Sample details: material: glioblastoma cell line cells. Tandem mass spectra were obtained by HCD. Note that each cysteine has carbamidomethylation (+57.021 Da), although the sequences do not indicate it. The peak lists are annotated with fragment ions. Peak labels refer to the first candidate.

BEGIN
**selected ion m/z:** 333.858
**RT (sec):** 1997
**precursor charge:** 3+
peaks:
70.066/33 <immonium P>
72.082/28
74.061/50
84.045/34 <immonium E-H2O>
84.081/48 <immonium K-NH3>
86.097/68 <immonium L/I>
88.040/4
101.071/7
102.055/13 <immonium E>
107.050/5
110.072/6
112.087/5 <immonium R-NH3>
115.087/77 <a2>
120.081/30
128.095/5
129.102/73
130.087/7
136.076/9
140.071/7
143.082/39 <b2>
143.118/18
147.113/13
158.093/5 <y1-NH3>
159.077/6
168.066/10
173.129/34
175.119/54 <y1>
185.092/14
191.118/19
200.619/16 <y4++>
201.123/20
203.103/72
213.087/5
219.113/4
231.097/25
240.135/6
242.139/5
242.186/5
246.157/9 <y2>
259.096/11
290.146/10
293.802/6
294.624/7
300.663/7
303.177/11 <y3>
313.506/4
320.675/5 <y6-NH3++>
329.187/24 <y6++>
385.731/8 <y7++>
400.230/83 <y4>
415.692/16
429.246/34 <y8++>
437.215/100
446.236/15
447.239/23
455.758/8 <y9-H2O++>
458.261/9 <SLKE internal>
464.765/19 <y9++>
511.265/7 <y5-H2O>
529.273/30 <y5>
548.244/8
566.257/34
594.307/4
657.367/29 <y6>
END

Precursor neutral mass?
The expression (m/z − 1.00728) × 3 evaluates to 998.552 Da.

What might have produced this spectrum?
AASLKEPGAR
Reliability: confident, 99%

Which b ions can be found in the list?
b2.

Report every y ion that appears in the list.
y1, y2, y3, y4, y5, y6, y7, y8 and y9.

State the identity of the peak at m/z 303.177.
m/z 303.177 represents y3, namely the last 3 residues (GAR), charge 1+.

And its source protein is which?
Bargin (BARGIN, Q6ZT62), residues 379 to 388 (other genes whose proteins hold it: 1).